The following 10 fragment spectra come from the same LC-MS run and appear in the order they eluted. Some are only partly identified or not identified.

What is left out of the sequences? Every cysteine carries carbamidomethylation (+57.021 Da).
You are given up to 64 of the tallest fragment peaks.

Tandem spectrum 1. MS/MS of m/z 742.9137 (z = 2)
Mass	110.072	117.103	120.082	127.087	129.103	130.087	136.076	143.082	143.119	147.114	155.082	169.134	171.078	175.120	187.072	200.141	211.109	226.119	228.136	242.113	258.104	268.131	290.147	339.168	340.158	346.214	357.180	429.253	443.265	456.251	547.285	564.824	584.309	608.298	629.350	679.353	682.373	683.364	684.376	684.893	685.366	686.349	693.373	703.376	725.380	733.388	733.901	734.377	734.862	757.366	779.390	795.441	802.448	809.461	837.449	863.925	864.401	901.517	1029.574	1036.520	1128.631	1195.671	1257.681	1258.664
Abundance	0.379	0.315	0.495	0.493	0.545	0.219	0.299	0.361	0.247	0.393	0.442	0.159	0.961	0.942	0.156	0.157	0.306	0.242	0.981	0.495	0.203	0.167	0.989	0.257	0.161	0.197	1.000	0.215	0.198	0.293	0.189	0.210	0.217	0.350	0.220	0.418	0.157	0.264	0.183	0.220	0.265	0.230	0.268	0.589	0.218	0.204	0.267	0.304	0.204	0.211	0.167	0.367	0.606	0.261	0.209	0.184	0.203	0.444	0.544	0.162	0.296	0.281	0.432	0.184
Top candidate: VQEVQVVGVK(+14.02)DDR 70%; else VQEVQVVGVKD(+14.02)DR 20%
Explained peaks (first sequence): 175.120 y1, 200.141 a2, 211.109 b2-NH3, 228.136 b2, 290.147 y2, 339.168 b3-H2O, 340.158 b3-NH3, 357.180 b3, 456.251 b4, 547.285 y4, 564.824 y10++, 584.309 b5, 629.350 y11++, 683.364 b6, 684.376 y12-H2O++, 685.366 y6-H2O, 686.349 y6-NH3, 693.373 y12++, 703.376 y6, 733.901 precursor-H2O++, 802.448 y7, 901.517 y8, 1029.574 y9, 1128.631 y10, 1195.671 b11, 1257.681 y11

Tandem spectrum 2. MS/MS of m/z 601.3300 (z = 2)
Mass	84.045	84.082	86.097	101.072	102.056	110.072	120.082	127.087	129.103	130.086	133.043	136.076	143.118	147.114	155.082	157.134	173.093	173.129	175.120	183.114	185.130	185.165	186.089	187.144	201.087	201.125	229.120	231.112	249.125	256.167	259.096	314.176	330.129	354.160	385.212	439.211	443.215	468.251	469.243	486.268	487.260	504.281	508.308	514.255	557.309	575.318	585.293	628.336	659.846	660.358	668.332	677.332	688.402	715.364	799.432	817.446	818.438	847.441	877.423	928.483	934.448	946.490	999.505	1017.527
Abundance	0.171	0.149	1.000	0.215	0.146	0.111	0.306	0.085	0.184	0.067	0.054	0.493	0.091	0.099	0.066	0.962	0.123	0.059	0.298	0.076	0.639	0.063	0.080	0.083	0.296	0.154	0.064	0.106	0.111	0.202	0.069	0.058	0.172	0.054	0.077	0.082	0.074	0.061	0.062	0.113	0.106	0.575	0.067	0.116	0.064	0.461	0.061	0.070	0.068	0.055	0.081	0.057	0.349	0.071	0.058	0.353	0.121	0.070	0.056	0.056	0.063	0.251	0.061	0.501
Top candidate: EAIAELE(+14.02)REK 40%; else EAIAELERE(+14.02)K 40%; else EAIAELER(+14.02)EK 10%
Explained peaks (first sequence): 84.045 E-H2O immonium, 84.082 K-NH3 immonium, 86.097 L/I immonium, 102.056 a1, 129.103 y1-H2O, 130.086 y1-NH3, 147.114 y1, 173.093 a2, 201.087 b2, 256.167 internal AIA, 314.176 b3, 385.212 b4, 514.255 b5, 557.309 y4-H2O, 575.318 y4, 688.402 y5, 799.432 y6-H2O, 817.446 y6

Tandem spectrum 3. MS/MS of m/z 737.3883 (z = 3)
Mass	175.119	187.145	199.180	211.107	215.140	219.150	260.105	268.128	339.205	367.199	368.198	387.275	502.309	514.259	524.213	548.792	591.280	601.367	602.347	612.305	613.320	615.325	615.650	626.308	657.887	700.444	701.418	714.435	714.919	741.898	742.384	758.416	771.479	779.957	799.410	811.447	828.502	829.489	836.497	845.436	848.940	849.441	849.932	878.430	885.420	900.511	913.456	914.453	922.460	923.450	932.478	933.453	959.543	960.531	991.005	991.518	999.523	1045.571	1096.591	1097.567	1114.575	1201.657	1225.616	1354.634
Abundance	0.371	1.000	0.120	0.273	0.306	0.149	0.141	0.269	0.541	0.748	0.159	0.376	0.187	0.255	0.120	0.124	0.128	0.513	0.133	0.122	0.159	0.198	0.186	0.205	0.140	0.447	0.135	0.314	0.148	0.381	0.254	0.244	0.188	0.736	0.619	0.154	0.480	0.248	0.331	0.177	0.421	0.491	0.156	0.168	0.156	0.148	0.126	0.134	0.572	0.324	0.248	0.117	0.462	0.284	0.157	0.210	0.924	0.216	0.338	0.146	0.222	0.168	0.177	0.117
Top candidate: IN(-17.03)GVFVDKEEHMQVVDLVR 70%; else other 30%
Explained peaks: 175.119 y1, 211.107 b2, 260.105 internal MQ, 268.128 b3, 339.205 a4, 367.199 b4, 387.275 y3, 514.259 b5, 548.792 y9++, 601.367 y5, 613.320 y10++, 626.308 b11++, 700.444 y6, 741.898 y12++, 799.410 y13++, 828.502 y7, 848.940 y14++, 849.441 y14++ isotope, 913.456 y15-H2O++, 922.460 y15++, 959.543 y8, 991.518 y17-H2O++, 1096.591 y9, 1225.616 y10

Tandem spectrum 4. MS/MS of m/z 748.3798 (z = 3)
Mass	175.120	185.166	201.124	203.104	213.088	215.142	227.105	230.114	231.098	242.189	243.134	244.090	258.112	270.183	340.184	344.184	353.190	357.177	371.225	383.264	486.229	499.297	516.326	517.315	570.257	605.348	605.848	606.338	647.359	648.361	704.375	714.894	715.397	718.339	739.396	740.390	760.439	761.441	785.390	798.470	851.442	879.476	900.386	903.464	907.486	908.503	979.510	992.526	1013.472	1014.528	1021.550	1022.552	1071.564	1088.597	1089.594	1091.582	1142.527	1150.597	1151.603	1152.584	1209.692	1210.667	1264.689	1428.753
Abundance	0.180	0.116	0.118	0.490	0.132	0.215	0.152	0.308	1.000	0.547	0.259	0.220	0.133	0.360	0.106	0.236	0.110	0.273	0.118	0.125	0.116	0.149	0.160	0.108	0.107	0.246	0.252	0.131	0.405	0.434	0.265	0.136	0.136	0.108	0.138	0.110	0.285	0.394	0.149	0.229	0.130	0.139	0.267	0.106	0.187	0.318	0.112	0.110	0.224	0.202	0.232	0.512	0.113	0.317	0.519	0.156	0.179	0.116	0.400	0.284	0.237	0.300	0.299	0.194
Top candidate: KAEQQQREEAGGEAAAAAAAER with an M+1 precursor 40%; else other 60%
Explained peaks: 175.120 y1, 357.177 b6++, 851.442 b7-H2O, 1013.472 y20-NH3++

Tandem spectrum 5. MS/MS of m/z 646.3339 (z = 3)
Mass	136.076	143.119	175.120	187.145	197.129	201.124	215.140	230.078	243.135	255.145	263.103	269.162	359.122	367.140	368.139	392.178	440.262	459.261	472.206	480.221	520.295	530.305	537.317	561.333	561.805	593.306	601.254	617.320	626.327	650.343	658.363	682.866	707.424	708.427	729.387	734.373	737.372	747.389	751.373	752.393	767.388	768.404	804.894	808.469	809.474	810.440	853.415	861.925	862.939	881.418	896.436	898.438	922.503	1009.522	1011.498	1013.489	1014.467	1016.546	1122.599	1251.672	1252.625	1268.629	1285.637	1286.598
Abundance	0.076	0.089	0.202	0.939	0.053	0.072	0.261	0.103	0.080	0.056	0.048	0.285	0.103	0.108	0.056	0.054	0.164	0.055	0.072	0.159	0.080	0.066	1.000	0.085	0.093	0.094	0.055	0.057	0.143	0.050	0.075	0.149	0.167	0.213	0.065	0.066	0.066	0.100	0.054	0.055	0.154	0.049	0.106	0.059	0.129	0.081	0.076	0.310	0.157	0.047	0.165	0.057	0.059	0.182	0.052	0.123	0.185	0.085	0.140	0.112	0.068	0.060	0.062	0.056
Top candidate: TLNDELEIIEGMK(+14.02)FDR 65%; else TLNDELEIIEGMKFD(+14.02)R 20%; else other 15%
Explained peaks (first sequence): 175.120 y1, 187.145 a2, 197.129 b2-H2O, 215.140 b2, 359.122 internal NDE, 472.206 internal LNDE, 561.805 y9++, 617.320 y10-H2O++, 626.327 y10++, 682.866 y11++, 747.389 y12++, 767.388 y6, 804.894 y13++, 853.415 y14-NH3++, 861.925 y14++, 896.436 y7, 1009.522 y8, 1122.599 y9

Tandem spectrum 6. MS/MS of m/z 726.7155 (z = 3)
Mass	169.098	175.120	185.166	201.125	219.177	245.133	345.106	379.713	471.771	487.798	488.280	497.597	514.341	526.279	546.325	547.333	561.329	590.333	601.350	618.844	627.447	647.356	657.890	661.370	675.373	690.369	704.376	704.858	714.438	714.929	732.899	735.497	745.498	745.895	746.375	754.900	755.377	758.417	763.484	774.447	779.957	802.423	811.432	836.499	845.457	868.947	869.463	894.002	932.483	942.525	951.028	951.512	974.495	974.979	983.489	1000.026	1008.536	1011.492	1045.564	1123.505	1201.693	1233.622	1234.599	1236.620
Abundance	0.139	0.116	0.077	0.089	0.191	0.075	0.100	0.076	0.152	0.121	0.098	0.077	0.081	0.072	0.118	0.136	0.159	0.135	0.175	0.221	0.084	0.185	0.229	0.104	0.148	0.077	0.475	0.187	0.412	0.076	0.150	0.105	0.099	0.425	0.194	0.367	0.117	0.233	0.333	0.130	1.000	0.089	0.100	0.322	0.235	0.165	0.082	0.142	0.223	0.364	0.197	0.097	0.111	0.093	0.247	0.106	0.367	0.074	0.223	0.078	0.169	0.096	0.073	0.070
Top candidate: LVSQDNFGFDLPAVEAATKK(+27.99) 35%; else other 65%
Explained peaks: 185.166 a2, 471.771 y9++, 546.325 y5, 675.373 y6, 774.447 y7, 845.457 y8, 942.525 y9, 974.495 y18-H2O++, 974.979 y18-NH3++, 983.489 y18++, 1123.505 b10

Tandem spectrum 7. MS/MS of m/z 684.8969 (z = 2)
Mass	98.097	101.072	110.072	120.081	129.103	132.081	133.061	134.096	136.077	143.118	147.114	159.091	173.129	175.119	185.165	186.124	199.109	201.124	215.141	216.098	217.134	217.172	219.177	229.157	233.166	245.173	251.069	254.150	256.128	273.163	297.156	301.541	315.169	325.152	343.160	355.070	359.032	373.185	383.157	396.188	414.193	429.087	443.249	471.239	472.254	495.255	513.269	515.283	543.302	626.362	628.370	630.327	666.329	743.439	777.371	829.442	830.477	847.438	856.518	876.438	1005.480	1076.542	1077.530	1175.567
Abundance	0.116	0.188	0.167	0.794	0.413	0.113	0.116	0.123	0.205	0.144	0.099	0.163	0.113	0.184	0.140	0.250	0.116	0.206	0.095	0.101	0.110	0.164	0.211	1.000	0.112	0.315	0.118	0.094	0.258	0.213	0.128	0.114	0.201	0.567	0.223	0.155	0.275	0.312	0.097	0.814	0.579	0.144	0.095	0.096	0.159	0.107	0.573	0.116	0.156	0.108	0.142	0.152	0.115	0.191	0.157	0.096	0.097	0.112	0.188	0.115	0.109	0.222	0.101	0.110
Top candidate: (+27.99)-LGGSAVISLEGKPL 90%
Explained peaks: 199.109 b2, 216.098 internal GSA, 229.157 y2, 256.128 b3, 315.169 a4, 325.152 b4-H2O, 343.160 b4, 396.188 b5-H2O, 414.193 b5, 443.249 internal ISLE, 495.255 b6-H2O, 513.269 b6, 626.362 b7, 743.439 y7, 856.518 y8

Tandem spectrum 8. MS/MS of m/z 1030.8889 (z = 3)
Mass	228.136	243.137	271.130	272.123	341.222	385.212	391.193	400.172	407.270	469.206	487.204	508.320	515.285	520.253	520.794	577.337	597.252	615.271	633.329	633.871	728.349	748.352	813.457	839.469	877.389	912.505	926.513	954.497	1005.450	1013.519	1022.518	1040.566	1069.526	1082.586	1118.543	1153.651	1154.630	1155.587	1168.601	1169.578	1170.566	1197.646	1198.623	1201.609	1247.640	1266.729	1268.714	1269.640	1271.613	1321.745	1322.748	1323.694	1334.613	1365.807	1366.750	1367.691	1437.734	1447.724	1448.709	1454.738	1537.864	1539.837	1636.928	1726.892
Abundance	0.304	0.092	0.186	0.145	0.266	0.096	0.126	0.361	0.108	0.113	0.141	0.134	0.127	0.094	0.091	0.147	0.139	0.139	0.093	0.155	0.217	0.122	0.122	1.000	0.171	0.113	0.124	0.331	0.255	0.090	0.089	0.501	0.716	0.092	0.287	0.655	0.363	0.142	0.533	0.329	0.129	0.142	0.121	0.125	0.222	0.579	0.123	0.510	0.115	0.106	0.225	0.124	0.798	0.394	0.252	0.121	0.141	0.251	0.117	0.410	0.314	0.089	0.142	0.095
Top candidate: no peptide assigned

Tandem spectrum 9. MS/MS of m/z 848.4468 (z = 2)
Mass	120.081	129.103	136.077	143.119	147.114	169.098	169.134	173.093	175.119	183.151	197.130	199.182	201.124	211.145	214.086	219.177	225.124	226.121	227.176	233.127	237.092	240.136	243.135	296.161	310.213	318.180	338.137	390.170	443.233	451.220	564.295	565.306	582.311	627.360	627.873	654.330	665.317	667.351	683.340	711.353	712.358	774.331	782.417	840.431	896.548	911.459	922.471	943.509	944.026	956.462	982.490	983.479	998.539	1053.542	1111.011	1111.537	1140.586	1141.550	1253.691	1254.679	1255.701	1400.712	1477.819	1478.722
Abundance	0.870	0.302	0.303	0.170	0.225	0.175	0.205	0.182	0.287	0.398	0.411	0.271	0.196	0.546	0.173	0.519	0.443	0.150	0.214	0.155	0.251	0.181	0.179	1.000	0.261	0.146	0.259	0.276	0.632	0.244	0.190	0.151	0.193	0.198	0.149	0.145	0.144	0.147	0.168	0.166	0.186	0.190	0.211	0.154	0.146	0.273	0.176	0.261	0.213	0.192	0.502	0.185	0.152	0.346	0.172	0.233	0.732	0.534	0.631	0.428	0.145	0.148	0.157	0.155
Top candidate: (+27.99)-VPAFLSAAEVEEHLR 75%; else other 25%
Explained peaks: 120.081 F immonium, 175.119 y1, 197.130 a2, 225.124 b2, 296.161 b3, 443.233 b4, 683.340 y5, 782.417 y6, 911.459 y7, 982.490 y8, 1053.542 y9, 1140.586 y10, 1400.712 y12

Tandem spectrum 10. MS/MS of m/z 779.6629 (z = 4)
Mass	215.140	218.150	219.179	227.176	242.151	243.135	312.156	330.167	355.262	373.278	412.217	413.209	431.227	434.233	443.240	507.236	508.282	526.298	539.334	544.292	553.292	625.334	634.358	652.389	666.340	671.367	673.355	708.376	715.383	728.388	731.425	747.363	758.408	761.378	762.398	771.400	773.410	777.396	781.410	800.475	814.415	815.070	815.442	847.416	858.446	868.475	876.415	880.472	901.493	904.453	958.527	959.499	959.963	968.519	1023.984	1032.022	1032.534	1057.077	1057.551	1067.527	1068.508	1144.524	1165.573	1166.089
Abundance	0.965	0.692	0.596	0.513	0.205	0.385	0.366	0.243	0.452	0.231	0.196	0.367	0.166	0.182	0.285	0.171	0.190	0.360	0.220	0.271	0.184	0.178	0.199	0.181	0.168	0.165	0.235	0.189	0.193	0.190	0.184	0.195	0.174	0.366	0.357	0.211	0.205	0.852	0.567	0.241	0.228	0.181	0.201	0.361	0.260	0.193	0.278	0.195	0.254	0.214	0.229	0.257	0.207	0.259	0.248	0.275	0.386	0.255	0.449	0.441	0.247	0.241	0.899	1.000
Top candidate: TIESILEPVAQQISHLVIMHEEGEVDGK(+14.02) 15%; else TIESILEPVAQQISHLVIMHEEGE(+14.02)VDGK 5%; else TIESILEPVAQQISHLVIMHEE(+14.02)GEVDGK 5%; else TIESILEPVAQQISHLVIMHEEGEVD(+14.02)GK 5%; else other 70%
Explained peaks (first sequence): 215.140 b2, 218.150 y2, 312.156 internal IES-H2O, 330.167 internal IES, 413.209 b4-H2O, 507.236 y9++, 544.292 b5, 747.363 y7, 777.396 y21+++, 815.442 b15-NH3++, 847.416 y15++, 880.472 b16++, 1032.022 y18++, 1067.527 y19++, 1165.573 y21++

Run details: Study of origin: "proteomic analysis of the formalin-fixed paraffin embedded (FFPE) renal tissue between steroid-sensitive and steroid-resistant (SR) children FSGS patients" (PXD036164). Source organism: Homo sapiens. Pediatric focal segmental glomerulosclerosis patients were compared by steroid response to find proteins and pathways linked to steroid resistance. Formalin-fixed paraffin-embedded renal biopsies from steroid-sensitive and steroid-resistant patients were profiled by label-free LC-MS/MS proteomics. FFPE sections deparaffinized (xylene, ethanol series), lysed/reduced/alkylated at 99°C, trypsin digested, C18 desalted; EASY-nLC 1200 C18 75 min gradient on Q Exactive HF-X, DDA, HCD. Experimental condition: material: kidney biopsy, formalin-fixed paraffin-embedded; clinical group: focal segmental glomerulosclerosis (children). The digest was prepared with trypsin. The fragmentation method was HCD.